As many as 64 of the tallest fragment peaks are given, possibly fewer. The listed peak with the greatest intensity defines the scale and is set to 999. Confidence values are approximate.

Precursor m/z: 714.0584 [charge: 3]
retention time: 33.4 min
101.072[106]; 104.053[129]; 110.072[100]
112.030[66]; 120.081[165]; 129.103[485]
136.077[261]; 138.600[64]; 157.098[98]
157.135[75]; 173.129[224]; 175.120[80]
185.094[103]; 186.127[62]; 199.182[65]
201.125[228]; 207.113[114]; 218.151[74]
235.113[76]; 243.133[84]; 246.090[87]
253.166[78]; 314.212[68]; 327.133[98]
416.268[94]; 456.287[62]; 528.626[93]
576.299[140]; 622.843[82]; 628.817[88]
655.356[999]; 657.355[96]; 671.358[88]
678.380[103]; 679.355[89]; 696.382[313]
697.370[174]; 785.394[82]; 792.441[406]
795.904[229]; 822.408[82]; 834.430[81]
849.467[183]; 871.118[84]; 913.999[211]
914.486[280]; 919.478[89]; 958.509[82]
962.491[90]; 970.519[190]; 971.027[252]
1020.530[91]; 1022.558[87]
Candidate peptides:
- SIIENPMLNGGTIRLDGAIR (confidence 90%)
PTMs: none | Bonds covered: 7 of 19 | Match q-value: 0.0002 | Protein match: 3-hydroxyacyl-CoA dehydrogenase type-2 (DEACI_1945, A0A8S0WY48) | Residues: 232-251 | Observed mass: 2139.153 Da
Marked peaks: 175.120 y1, 416.268 y4, 678.380 y13++, 792.441 y15++, 849.467 y16++, 913.999 y17++, 970.519 y18++, 201.125 b2, 314.212 b3, 785.394 b7, 173.129 a2, 104.053 immonium M, 971.027 y18++ 13C

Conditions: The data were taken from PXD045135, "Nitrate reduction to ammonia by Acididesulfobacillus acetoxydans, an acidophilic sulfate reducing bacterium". organism=Acididesulfobacillus acetoxydans. Recorded for this sample: strain: DSM 29876; material: cells; medium: anoxic basal medium with glycerol and yeast extract; time: mid-exponential phase; treatment: sulfate as electron acceptor (20 mM sulfate). Proteins were subjected to digestion with trypsin. Fragmentation by HCD; spectra measured on Orbitrap Exploris 480.